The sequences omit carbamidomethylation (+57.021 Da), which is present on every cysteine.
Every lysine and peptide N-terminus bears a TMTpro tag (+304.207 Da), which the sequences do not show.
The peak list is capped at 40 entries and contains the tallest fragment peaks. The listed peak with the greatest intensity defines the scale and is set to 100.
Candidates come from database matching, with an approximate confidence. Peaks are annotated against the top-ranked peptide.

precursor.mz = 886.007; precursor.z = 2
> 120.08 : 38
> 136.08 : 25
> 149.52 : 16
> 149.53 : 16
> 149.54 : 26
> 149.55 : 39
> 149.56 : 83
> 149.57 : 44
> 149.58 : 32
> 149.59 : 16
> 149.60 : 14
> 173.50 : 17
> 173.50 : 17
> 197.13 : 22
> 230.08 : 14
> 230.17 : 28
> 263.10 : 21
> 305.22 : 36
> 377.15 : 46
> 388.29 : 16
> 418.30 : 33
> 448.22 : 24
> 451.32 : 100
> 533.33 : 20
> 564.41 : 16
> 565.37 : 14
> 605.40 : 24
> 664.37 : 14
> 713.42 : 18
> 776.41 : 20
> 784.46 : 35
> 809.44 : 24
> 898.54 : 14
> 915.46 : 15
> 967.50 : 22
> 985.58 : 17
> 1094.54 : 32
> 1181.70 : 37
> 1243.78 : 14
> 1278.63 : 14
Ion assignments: 451.32 y1, 564.41 y2, 418.30 b1, 533.33 b2, 664.37 b3, 1094.54 b7, 305.22 whole tag
Sequence: IDMSLDDIIK
Certainty: 0.90
Alternative assignments: nothing close
PTMs: only the fixed ones; Molecular formula: C66[13C]14H137N13[15N]4O24S; Matched intensity: 23%; Precursor neutral mass: 1769.999 Da; Residues whose order the peaks leave open: S4-D7

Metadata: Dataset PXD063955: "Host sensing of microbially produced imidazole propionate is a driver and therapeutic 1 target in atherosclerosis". Species: Mus musculus. The study tests whether the microbial metabolite imidazole propionate (ImP) drives atherosclerosis through the imidazoline-1 receptor in myeloid cells. Mouse bone marrow-derived macrophages and embryonic fibroblasts were treated in vitro with or without ImP (10 µM), with or without the receptor antagonist AGN192403, for 3 h, then analysed by proteomics and phosphoproteomics. enzyme=trypsin. Instrument: Orbitrap Fusion; fragmentation: HCD.